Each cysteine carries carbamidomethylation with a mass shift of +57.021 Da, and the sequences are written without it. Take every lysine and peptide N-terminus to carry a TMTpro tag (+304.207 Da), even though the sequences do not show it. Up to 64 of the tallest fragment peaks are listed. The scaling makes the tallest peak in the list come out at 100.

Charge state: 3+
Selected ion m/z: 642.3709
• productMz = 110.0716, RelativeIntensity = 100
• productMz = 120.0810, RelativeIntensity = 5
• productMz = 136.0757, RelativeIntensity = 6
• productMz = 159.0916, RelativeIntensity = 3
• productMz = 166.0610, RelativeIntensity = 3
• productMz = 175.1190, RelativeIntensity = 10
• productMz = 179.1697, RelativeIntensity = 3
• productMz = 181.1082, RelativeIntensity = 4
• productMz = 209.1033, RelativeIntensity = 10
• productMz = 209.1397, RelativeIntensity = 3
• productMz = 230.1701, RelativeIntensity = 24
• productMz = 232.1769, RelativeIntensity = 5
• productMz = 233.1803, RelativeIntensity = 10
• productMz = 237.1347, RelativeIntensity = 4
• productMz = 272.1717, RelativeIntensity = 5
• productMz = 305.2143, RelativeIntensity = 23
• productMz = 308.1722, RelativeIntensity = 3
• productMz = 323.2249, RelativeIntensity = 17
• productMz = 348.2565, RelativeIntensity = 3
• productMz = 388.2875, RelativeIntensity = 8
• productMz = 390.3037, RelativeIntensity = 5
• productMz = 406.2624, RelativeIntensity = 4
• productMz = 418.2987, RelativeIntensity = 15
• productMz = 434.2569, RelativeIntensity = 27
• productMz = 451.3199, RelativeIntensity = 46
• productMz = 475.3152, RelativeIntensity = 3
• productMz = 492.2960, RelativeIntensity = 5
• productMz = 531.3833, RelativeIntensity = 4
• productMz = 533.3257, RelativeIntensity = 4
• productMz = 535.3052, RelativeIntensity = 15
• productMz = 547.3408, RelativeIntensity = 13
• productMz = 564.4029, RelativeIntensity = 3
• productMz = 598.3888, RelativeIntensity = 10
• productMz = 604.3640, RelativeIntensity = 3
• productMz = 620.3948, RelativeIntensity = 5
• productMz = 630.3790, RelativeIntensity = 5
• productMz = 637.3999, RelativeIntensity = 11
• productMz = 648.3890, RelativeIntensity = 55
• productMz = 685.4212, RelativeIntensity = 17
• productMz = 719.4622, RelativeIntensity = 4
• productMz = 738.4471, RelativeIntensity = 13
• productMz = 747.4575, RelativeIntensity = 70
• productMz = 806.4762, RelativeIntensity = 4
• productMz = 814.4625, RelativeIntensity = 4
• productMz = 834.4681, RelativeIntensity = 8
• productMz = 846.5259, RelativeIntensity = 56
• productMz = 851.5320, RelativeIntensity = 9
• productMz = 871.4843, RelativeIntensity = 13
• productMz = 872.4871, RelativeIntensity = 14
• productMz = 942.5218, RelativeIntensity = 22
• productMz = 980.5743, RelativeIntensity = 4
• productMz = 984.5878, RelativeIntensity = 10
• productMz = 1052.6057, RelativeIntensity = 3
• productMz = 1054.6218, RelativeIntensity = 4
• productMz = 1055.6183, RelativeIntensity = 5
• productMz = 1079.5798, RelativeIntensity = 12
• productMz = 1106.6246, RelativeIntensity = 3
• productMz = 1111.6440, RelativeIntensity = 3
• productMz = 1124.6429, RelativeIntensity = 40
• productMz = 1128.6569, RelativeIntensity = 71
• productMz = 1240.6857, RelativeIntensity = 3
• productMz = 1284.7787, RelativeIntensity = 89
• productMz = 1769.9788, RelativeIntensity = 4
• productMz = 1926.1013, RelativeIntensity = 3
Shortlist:
- ETLVVHAGESFK [99%]
Chemical formula: C75[13C]14H143N17[15N]4O25; Calculated mass: 1924.0915 Da; Cleavages seen: 11 of 11; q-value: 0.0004; Protein match: Titin (TTN, A0A9F5I8Y1); Protein's organism: Python bivittatus; Order taken from the database: none
Fragment annotation: [(110.07, "Imm-H"), (120.08, "Imm-F"), (181.11, "int HA-28"), (209.10, "int HA"), (209.14, "int VH-28"), (237.13, "int VH"), (305.21, "whole tag"), (308.17, "int VHA"), (406.26, "a(1)"), (434.26, "b(1)"), (451.32, "y(1)"), (492.30, "b(6)^2"), (535.31, "b(2)"), (598.39, "y(2)"), (620.39, "a(3)"), (630.38, "b(3)-18"), (648.39, "b(3)"), (685.42, "y(3)"), (719.46, "a(4)"), (747.46, "b(4)"), (814.46, "y(4)"), (846.53, "b(5)"), (871.48, "y(5)"), (872.49, "y(5)+i"), (942.52, "y(6)"), (1054.62, "b(7)"), (1055.62, "b(7)+i"), (1079.58, "y(7)"), (1111.64, "b(8)"), (1240.69, "b(9)")]

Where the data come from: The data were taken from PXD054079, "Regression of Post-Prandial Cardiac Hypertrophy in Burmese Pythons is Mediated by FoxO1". Derived from Python bivittatus. Sample details: material: heart ventricle tissue; mixed: pooled feeding timepoints (TMT multiplex). Cleavage enzyme: trypsin. The mass spectrometer used for acquisition was Q Exactive HF-X. Fragment peaks have been charge-reduced to 1+ wherever their charge could be determined.